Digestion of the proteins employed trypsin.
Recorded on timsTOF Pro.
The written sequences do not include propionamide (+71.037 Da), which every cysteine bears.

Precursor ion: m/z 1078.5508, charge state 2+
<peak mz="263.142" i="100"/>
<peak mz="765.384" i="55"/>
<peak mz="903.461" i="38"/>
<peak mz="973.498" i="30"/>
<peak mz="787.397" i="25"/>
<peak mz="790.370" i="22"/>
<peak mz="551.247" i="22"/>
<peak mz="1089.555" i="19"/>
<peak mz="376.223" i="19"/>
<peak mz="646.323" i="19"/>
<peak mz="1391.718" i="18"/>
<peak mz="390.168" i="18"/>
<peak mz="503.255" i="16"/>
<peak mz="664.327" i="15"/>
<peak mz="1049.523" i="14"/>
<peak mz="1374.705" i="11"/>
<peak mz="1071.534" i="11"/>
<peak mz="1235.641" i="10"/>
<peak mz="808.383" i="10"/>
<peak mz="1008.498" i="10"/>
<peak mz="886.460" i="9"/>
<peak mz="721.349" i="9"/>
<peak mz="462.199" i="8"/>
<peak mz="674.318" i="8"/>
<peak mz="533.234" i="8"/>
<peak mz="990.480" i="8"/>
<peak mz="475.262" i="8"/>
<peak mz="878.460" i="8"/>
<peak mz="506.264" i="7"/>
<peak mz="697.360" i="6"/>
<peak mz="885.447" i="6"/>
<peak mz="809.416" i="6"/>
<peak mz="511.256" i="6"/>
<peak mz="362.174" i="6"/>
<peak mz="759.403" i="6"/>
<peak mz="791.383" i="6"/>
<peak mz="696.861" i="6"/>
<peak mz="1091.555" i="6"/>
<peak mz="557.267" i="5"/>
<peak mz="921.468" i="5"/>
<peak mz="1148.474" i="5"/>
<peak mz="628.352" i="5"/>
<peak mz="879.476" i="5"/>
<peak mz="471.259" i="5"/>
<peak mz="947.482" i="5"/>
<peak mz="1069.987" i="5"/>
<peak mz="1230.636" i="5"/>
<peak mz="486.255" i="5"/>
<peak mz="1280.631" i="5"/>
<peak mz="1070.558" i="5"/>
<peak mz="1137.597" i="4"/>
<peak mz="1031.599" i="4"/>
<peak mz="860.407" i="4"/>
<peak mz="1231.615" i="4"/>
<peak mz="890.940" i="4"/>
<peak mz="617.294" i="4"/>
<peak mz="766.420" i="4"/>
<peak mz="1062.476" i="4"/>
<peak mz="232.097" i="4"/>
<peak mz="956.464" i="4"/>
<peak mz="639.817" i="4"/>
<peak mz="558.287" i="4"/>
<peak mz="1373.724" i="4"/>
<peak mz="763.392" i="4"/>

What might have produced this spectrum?
SAASYALGSISVGNLPEYLPF 0.99

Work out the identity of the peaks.
| m/z | ion |
|---|---|
| 263.142 | y2 |
| 376.223 | y3 |
| 390.168 | int PEY |
| 462.199 | b5-18 |
| 533.234 | b6-18 |
| 551.247 | b6 |
| 646.323 | b7-18 |
| 664.327 | b7 |
| 721.349 | b8 |
| 765.384 | y6 |
| 790.370 | b9-18 |
| 808.383 | b9 |
| 878.460 | y7 |
| 903.461 | b10-18 |
| 921.468 | b10 |
| 990.480 | b11-18 |
| 1008.498 | b11 |
| 1049.523 | y9 |
| 1089.555 | b12-18 |
| 1235.641 | y11 |
| 1373.724 | b15-18 |
| 1374.705 | b15-17 |
| 1391.718 | b15 |

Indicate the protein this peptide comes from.
Cullin-associated NEDD8-dissociated protein 1 (CAND1, Q86VP6), residues 874 to 894.

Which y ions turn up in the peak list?
y2, y3, y6, y7, y9 and y11.